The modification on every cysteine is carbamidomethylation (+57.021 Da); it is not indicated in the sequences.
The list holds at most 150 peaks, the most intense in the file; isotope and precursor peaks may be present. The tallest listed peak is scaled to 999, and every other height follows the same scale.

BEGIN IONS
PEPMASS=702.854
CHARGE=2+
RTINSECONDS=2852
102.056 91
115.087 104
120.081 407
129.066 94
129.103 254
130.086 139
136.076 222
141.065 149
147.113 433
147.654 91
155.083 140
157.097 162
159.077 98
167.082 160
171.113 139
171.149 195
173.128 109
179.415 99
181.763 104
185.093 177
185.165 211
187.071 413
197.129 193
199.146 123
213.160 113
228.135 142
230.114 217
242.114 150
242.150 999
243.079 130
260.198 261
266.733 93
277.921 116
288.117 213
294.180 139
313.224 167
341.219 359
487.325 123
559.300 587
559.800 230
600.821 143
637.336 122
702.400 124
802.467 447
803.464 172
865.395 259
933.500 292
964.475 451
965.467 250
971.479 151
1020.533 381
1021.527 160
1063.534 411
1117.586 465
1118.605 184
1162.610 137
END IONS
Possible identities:
1. ADTPSMSLDNILK (0.99)
Modified residues: none
Intensity explained: 37%
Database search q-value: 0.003
Annotated peaks: y1-H2O at 129.10; y1-NH3 at 130.09; y1 at 147.11; a2 at 159.08; b2 at 187.07; y2 at 260.20; b3 at 288.12; y4 at 487.33; y10(2+) at 559.30; y10(2+)+i at 559.80; y11-H2O(2+) at 600.82; y7 at 802.47; y7+i at 803.46; y8 at 933.50; y9 at 1020.53; y10 at 1117.59
Likely co-fragmented peptide: GALVVVNDLGGDFK [z=2] - b2 at 129.07; b3 at 242.15; y2 at 294.18; b4 at 341.22; y9 at 964.48; y10 at 1063.53; y11 at 1162.61

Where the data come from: The peptides come from proteins digested with trypsin. MS instrument: Q Exactive HF | fragmentation: HCD.